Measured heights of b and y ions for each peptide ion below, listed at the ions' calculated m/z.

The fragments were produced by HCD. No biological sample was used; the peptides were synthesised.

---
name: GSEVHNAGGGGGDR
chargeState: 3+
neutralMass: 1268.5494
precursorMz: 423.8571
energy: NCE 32
ions:
  145.0608: 23  # b2
  174.0873: 2  # y3^2+
  175.1190: 54  # y1
  202.5981: 18  # y4^2+
  231.1088: 15  # y5^2+
  259.6195: 8  # y6^2+
  290.1459: 10  # y2
  347.1674: 41  # y3
  404.1888: 56  # y4
  449.1997: 58  # y10^2+
  461.2103: 54  # y5
  498.7339: 12  # y11^2+
  510.2307: 2  # b5
  518.2318: 72  # y6
  563.2552: 4  # y12^2+
  575.2532: 100  # y7
  624.2736: 4  # b6
  646.2903: 52  # y8
  695.3107: 4  # b7
  752.3322: 3  # b8
  760.3333: 82  # y9
  897.3922: 9  # y10

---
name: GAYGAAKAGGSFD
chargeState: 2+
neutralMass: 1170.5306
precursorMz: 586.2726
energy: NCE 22
ions:
  129.0659: 4  # b2
  134.0448: 5  # y1
  281.1132: 19  # y2
  292.1292: 27  # b3
  349.1506: 18  # b4
  368.1452: 3  # y3
  374.1928: 1  # b9^2+
  412.2009: 1  # y9^2+
  420.1878: 26  # b5
  425.1667: 3  # y4
  440.7116: 1  # y10^2+
  446.2196: 5  # b11^2+
  482.1881: 4  # y5
  491.2249: 16  # b6
  519.7538: 8  # b12^2+
  522.2433: 100  # y11^2+
  553.2253: 9  # y6
  557.7618: 2  # y12^2+
  619.3198: 5  # b7
  681.3203: 21  # y7
  690.3569: 5  # b8
  747.3784: 5  # b9
  752.3574: 46  # y8
  804.3999: 3  # b10
  823.3945: 21  # y9
  880.4159: 56  # y10
  891.4319: 16  # b11
  1038.5004: 3  # b12
  1043.4792: 5  # y11

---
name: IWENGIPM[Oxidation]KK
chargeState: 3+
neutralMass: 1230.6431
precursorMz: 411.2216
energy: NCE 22
ions:
  147.1128: 8  # y1
  260.1516: 14  # y4^2+
  300.1707: 8  # b2
  402.2258: 9  # y7^2+
  466.7471: 39  # y8^2+
  519.2960: 83  # y4
  543.2562: 2  # b4
  559.7868: 100  # y9^2+
  600.2776: 35  # b5
  689.4014: 3  # y6
  803.4444: 6  # y7

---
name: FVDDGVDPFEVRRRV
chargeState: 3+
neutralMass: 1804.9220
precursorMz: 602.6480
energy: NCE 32
ions:
  118.0863: 7  # y1
  247.1441: 14  # b2
  343.2326: 2  # y5^2+
  362.1711: 3  # b3
  477.1980: 1  # b4
  529.8145: 100  # y8^2+
  587.3280: 6  # y9^2+
  636.8622: 2  # y10^2+
  665.3729: 24  # y11^2+
  722.8864: 25  # y12^2+
  766.8782: 2  # b13^2+
  780.3999: 60  # y13^2+
  829.9341: 11  # y14^2+

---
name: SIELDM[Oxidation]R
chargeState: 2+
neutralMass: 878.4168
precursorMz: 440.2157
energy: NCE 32
ions:
  175.1190: 31  # y1
  201.1234: 100  # b2
  322.1544: 40  # y2
  330.1660: 12  # b3
  437.1813: 13  # y3
  550.2654: 23  # y4
  679.3079: 81  # y5

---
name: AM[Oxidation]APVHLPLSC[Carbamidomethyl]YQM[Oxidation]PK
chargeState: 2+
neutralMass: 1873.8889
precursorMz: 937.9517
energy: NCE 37
ions:
  147.1128: 34  # y1
  219.0798: 60  # b2
  244.1656: 100  # y2
  290.1169: 43  # b3
  391.2010: 25  # y3
  486.2381: 8  # b5
  623.2970: 56  # b6
  736.3810: 66  # b7
  946.5179: 7  # b9
  1139.5223: 68  # y9
  1193.5806: 8  # b11

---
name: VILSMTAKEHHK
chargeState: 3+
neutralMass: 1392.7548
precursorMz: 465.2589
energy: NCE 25
ions:
  147.1128: 1  # y1
  213.1598: 12  # b2
  284.1717: 2  # y2
  326.2438: 1  # b3
  339.6877: 1  # y5^2+
  375.2063: 1  # y6^2+
  413.2758: 1  # b4
  421.2306: 1  # y3
  425.7301: 1  # y7^2+
  491.2504: 3  # y8^2+
  534.7664: 13  # y9^2+
  544.3163: 1  # b5
  550.2732: 1  # y4
  555.8024: 1  # b10^2+
  591.3084: 100  # y10^2+
  624.3319: 1  # b11^2+
  647.8505: 16  # y11^2+
  678.3682: 1  # y5
  749.4053: 1  # y6
  850.4530: 1  # y7
  981.4935: 1  # y8
  1068.5255: 1  # y9

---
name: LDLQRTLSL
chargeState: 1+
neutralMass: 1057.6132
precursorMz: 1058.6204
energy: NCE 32
ions:
  229.1183: 2  # b2
  342.2024: 2  # b3
  470.2609: 2  # b4
  626.3621: 10  # b5
  717.4254: 10  # y6
  727.4097: 3  # b6
  830.5094: 100  # y7
  840.4938: 4  # b7
  927.5258: 3  # b8
  945.5364: 47  # y8

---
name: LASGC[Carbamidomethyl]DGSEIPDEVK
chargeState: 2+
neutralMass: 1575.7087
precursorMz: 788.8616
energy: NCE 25
ions:
  147.1128: 6  # y1
  185.1284: 15  # b2
  246.1812: 9  # y2
  272.1605: 5  # b3
  329.1819: 3  # b4
  375.2238: 4  # y3
  489.2126: 3  # b5
  490.2508: 4  # y4
  587.3035: 100  # y5
  604.2396: 6  # b6
  624.7743: 6  # y11^2+
  696.8010: 25  # y13^2+
  700.3876: 14  # y6
  732.3196: 8  # y14^2+
  829.4302: 8  # y7
  877.3356: 13  # b9
  916.4622: 8  # y8
  973.4836: 20  # y9
  990.4197: 22  # b10
  1088.5106: 21  # y10
  1248.5413: 9  # y11
  1305.5627: 15  # y12
  1392.5947: 17  # y13
  1463.6318: 3  # y14

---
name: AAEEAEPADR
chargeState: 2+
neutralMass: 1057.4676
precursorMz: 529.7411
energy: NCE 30
ions:
  143.0815: 37  # b2
  175.1190: 22  # y1
  272.1241: 17  # b3
  401.1667: 13  # b4
  458.2358: 100  # y4
  587.2784: 28  # y5
  658.3155: 61  # y6
  769.3363: 5  # b8
  787.3581: 43  # y7
  916.4007: 22  # y8

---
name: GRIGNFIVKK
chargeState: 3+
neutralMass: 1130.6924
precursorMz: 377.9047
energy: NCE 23
ions:
  147.1128: 35  # y1
  187.6417: 4  # y3^2+
  214.1299: 4  # b2
  244.1838: 17  # y4^2+
  275.2078: 28  # y2
  317.7180: 12  # y5^2+
  323.1770: 11  # b6^2+
  327.2139: 3  # b3
  374.2762: 100  # y3
  384.2354: 11  # b4
  429.2532: 5  # b8^2+
  487.3603: 63  # y4
  498.2783: 94  # b5
  537.8428: 17  # y9^2+
  634.4286: 11  # y5
  645.3467: 90  # b6
  758.4308: 7  # b7
  857.4992: 5  # b8

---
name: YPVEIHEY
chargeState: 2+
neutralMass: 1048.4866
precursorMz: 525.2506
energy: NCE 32
ions:
  182.0812: 10  # y1
  261.1234: 12  # b2
  311.1237: 2  # y2
  360.1918: 2  # b3
  370.1923: 7  # b6^2+
  395.1925: 1  # y6^2+
  434.7136: 9  # b7^2+
  443.7189: 100  # y7^2+
  448.1827: 34  # y3
  489.2344: 4  # b4
  561.2667: 13  # y4
  602.3184: 3  # b5
  690.3093: 28  # y5
  739.3774: 5  # b6
  789.3777: 33  # y6
  868.4199: 2  # b7
  886.4305: 21  # y7